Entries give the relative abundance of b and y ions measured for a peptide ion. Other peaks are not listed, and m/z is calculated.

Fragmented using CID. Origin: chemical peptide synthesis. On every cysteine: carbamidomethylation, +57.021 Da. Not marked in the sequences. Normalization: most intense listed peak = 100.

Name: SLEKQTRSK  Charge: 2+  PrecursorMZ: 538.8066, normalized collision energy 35
201.12	27 = b2
234.14	8 = y2
310.18	8 = y5²⁺
330.17	12 = b3
374.23	35 = y6²⁺
390.25	12 = y3
422.24	12 = b7²⁺
438.75	62 = y7²⁺
458.26	8 = b4
465.75	27 = b8²⁺
491.29	58 = y4
495.29	23 = y8²⁺
586.32	19 = b5
619.35	100 = y5
687.37	4 = b6
747.45	42 = y6
843.47	8 = b7
876.49	31 = y7
930.50	12 = b8

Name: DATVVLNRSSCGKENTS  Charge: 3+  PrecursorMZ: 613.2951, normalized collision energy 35
187.07	2 = b2
288.12	6 = b3
387.19	12 = b4
398.17	2 = y7²⁺
435.25	4 = b8²⁺
441.68	2 = y8²⁺
450.18	2 = y4
478.76	4 = b9²⁺
485.20	2 = y9²⁺
486.26	11 = b5
522.28	4 = b10²⁺
563.25	10 = y10²⁺
578.28	19 = y5
599.34	13 = b6
620.27	10 = y11²⁺
630.80	1 = b12²⁺
635.30	5 = y6
676.81	27 = y12²⁺
694.85	4 = b13²⁺
713.38	2 = b7
726.35	100 = y13²⁺
759.37	4 = b14²⁺
775.88	33 = y14²⁺
795.33	7 = y7
816.39	6 = b15²⁺
826.41	12 = y15²⁺
866.92	42 = b16²⁺
869.48	2 = b8
882.36	4 = y8
956.52	1 = b9
969.39	4 = y9

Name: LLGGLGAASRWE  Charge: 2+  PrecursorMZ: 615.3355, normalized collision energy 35
227.18	8 = b2
284.20	3 = b3
334.14	15 = y2
341.22	18 = b4
445.23	2 = y8²⁺
448.77	7 = b10²⁺
454.30	25 = b5
473.74	2 = y9²⁺
490.24	15 = y3
502.25	13 = y10²⁺
511.32	14 = b6
541.81	29 = b11²⁺
558.79	15 = y11²⁺
577.27	41 = y4
582.36	14 = b7
648.31	52 = y5
653.40	10 = b8
719.35	25 = y6
740.43	6 = b9
776.37	100 = y7
889.45	10 = y8
896.53	42 = b10
946.47	9 = y9
1003.50	48 = y10
1082.61	6 = b11
1116.58	3 = y11